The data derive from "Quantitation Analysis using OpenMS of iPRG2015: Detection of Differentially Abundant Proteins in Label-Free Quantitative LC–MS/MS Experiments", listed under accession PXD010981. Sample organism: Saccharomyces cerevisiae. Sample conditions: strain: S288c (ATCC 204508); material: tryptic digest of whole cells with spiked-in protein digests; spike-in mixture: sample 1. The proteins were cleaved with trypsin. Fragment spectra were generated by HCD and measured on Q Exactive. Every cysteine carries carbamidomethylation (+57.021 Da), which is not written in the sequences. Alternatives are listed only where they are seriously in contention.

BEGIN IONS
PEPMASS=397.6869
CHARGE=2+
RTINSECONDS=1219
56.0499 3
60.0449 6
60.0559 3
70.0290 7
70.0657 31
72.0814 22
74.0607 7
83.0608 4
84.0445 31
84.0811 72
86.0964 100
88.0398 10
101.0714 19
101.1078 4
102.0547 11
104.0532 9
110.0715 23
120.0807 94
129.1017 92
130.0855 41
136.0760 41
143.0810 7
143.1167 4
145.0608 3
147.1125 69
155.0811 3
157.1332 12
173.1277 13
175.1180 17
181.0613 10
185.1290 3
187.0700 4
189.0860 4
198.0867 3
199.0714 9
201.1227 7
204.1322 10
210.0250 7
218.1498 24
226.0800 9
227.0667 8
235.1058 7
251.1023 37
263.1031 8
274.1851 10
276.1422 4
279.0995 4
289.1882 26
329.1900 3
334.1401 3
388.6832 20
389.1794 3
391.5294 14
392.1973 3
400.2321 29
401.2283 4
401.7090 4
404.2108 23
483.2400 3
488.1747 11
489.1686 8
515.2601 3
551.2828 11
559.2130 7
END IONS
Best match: QDFDAAK
Est. probability: 98%
Theoretical neutral mass: 793.3606 Da; Mass error: -1.7 ppm; Matched intensity: 54%; Bonds covered: 5 of 6; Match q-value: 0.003; Protein match: Reduced viability upon starvation protein 161 (RVS161, P25343); Species: Saccharomyces cerevisiae
Ion assignments: 120.0807 = imm F, 129.1017 = y1-H2O, 84.0811 = imm K-NH3, 147.1125 = y1, 130.0855 = y1-NH3, 84.0445 = imm Q-NH3, 289.1882 = y3, 218.1498 = y2, 404.2108 = y4, 388.6832 = prec-H2O²⁺, 101.0714 = a1, 551.2828 = y5, 488.1747 = b4-H2O, 88.0398 = imm D, 226.0800 = b2-H2O, 489.1686 = b4-NH3, 227.0667 = b2-NH3, 201.1227 = y2-NH3, 559.2130 = b5-H2O, 276.1422 = y5²⁺, 101.1078 = imm K, 334.1401 = internal FDA, 389.1794 = prec-NH3²⁺